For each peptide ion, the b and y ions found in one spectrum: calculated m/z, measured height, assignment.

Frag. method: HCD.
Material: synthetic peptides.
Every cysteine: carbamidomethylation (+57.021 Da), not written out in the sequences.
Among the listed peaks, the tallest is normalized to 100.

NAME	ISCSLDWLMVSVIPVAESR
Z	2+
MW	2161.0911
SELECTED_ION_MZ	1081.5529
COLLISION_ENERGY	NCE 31
175.119 | 6 [y1]
201.123 | 4 [b2]
262.151 | 19 [y2]
361.154 | 5 [b3]
391.194 | 5 [y3]
448.186 | 6 [b4]
462.231 | 9 [y4]
658.352 | 100 [y6]
676.297 | 9 [b6]
771.436 | 32 [y7]
862.376 | 14 [b7]
870.504 | 19 [y8]
957.536 | 73 [y9]
975.460 | 10 [b8]
1056.605 | 46 [y10]
1106.501 | 4 [b9]
1187.645 | 62 [y11]
1205.569 | 3 [b10]
1300.729 | 31 [y12]
1486.809 | 13 [y13]
1601.807 | 8 [b14]
1601.836 | 8 [y14]
1714.920 | 2 [y15]
1801.952 | 1 [y16]
//

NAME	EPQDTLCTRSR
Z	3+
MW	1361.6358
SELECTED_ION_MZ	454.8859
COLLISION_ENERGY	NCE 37
175.119 | 50 [y1]
260.154 | 6 [y4^2+]
262.151 | 9 [y2]
340.169 | 30 [y5^2+]
396.711 | 42 [y6^2+]
447.235 | 100 [y7^2+]
504.748 | 60 [y8^2+]
519.300 | 2 [y4]
551.253 | 27 [b9^2+]
568.777 | 37 [y9^2+]
617.304 | 2 [y10^2+]
679.330 | 6 [y5]
//

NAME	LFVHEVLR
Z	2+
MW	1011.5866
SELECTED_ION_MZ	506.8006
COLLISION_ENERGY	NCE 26
175.119 | 10 [y1]
261.160 | 72 [b2]
288.203 | 4 [y2]
327.190 | 71 [y5^2+]
360.228 | 8 [b3]
376.724 | 96 [y6^2+]
387.271 | 14 [y3]
450.259 | 51 [y7^2+]
497.287 | 11 [b4]
516.314 | 47 [y4]
626.330 | 5 [b5]
653.373 | 100 [y5]
725.398 | 5 [b6]
752.441 | 73 [y6]
838.482 | 4 [b7]
899.510 | 9 [y7]
//

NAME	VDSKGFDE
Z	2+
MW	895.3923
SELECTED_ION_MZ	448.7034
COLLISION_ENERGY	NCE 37
148.060 | 86 [y1]
215.103 | 61 [b2]
263.087 | 82 [y2]
410.156 | 11 [y3]
467.177 | 9 [y4]
487.251 | 7 [b5]
595.272 | 75 [y5]
634.320 | 5 [b6]
682.304 | 100 [y6]
749.346 | 5 [b7]
797.331 | 99 [y7]
//

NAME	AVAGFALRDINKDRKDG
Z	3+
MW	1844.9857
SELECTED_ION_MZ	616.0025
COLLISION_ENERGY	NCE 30
171.113 | 19 [b2]
242.150 | 5 [b3]
416.717 | 2 [y7^2+]
473.259 | 4 [y8^2+]
475.262 | 3 [y4]
665.365 | 5 [y11^2+]
700.884 | 6 [y12^2+]
774.418 | 10 [y13^2+]
802.929 | 29 [y14^2+]
838.447 | 100 [y15^2+]
1060.538 | 4 [y9]
//

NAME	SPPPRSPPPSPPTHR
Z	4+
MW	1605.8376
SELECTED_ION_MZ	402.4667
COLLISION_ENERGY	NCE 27
175.119 | 12 [y1]
185.092 | 31 [b2]
255.643 | 7 [y4^2+]
268.153 | 27 [b5^2+]
282.145 | 5 [b3]
304.169 | 93 [y5^2+]
311.669 | 4 [b6^2+]
312.178 | 5 [y2]
360.195 | 20 [b7^2+]
396.212 | 4 [y7^2+]
408.722 | 64 [b8^2+]
413.226 | 13 [y3]
444.738 | 5 [y8^2+]
457.248 | 26 [b9^2+]
474.925 | 31 [y13^3+]
493.264 | 5 [y9^2+]
500.764 | 12 [b10^2+]
507.276 | 5 [y14^3+]
510.278 | 100 [y4]
535.299 | 5 [b5]
607.331 | 57 [y5]
622.331 | 3 [b6]
663.357 | 17 [y12^2+]
694.363 | 20 [y6]
711.884 | 5 [y13^2+]
719.383 | 9 [b7]
791.416 | 22 [y7]
816.436 | 18 [b8]
//

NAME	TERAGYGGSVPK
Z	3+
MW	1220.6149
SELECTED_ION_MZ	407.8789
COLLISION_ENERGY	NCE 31
147.113 | 17 [y1]
194.103 | 2 [b3^2+]
231.098 | 3 [b2]
244.166 | 100 [y2]
343.234 | 9 [y3]
354.190 | 5 [y7^2+]
387.199 | 5 [b3]
430.266 | 5 [y4]
458.236 | 5 [b4]
487.287 | 14 [y5]
496.270 | 14 [y10^2+]
515.257 | 37 [b5]
544.309 | 39 [y6]
560.791 | 21 [y11^2+]
678.321 | 11 [b6]
735.342 | 3 [b7]
879.396 | 6 [b9]
//

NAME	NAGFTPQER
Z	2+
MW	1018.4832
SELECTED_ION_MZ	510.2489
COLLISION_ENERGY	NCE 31
175.119 | 8 [y1]
186.087 | 55 [b2]
243.109 | 19 [b3]
265.140 | 6 [y4^2+]
304.162 | 2 [y2]
315.664 | 3 [y5^2+]
389.198 | 1 [y6^2+]
390.177 | 3 [b4]
432.220 | 2 [y3]
453.227 | 1 [y8^2+]
491.225 | 2 [b5]
529.273 | 67 [y4]
630.321 | 46 [y5]
777.389 | 25 [y6]
834.410 | 100 [y7]
905.448 | 5 [y8]
//

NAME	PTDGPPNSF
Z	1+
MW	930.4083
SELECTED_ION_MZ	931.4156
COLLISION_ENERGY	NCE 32
314.135 | 4 [b3]
367.161 | 6 [y3]
371.156 | 19 [b4]
464.214 | 18 [y4]
468.209 | 18 [b5]
561.267 | 100 [y5]
618.288 | 12 [y6]
679.305 | 7 [b7]
766.337 | 5 [b8]
//

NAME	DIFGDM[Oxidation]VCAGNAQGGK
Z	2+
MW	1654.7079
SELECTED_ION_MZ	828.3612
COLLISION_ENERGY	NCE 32
147.113 | 10 [y1]
204.134 | 10 [y2]
229.118 | 38 [b2]
261.156 | 45 [y3]
376.187 | 5 [b3]
389.214 | 21 [y4]
433.208 | 3 [b4]
460.251 | 21 [y5]
548.235 | 9 [b5]
554.747 | 3 [y11^2+]
574.294 | 11 [y6]
631.316 | 52 [y7]
695.271 | 9 [b6]
702.353 | 50 [y8]
714.306 | 11 [y14^2+]
794.339 | 5 [b7]
862.384 | 100 [y9]
961.452 | 34 [y10]
1108.487 | 11 [y11]
1223.514 | 9 [y12]
1280.536 | 19 [y13]
1427.604 | 4 [y14]
//